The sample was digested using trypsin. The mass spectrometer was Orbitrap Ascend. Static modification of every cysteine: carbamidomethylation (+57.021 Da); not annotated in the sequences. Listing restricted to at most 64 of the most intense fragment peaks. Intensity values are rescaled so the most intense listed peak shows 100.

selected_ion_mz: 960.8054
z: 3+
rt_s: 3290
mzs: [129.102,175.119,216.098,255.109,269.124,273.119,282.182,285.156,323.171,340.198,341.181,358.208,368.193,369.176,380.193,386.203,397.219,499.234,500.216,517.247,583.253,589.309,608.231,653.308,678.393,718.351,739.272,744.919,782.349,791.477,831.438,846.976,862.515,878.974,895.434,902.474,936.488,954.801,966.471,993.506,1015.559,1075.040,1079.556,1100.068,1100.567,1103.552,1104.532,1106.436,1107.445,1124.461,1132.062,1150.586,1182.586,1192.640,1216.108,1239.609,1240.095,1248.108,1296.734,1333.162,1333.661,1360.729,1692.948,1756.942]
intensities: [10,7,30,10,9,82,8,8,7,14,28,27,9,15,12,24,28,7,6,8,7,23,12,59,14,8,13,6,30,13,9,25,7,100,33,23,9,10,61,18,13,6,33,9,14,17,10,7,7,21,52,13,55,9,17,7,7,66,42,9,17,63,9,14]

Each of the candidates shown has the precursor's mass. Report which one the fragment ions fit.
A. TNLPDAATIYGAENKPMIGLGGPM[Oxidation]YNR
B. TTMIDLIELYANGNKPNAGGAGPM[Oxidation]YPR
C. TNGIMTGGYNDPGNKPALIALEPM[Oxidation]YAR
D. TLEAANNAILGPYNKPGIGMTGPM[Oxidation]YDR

Final answer: C, TNGIMTGGYNDPGNKPALIALEPM[Oxidation]YAR. Matched b and y ions: 3 for A, 2 for B, 23 for C and 2 for D.

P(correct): 0.99
Interpreted peaks:
175.119: y1
653.308: y5
782.349: y6
895.434: y7
966.471: y8
1079.556: y9
1192.640: y10
1360.729: y12
744.919: y13^2
1756.942: y16
878.974: y16^2
936.488: y17^2
1075.040: y19^2
1103.552: y20^2
1132.062: y21^2
1182.586: y22^2
1248.108: y23^2
1333.162: y25^2
216.098: b2
273.119: b3
386.203: b4
517.247: b5
1124.461: b11
589.309: y5-64
718.351: y6-64
831.438: y7-64
902.474: y8-64
1015.559: y9-64
1296.734: y12-64
1692.948: y16-64
846.976: y16-64^2
1100.068: y21-64^2
1150.586: y22-64^2
1216.108: y23-64^2
255.109: b3-18
368.193: b4-18
369.176: b4-17
499.234: b5-18
500.216: b5-17
1107.445: b11-17
358.208: a4
954.801: p-18^3
269.124: internal PGN
282.182: internal PAL
285.156: internal NGI
340.198: internal NKP
397.219: internal PGNK
1100.567: y21-64^2 13C
1333.661: y25^2 13C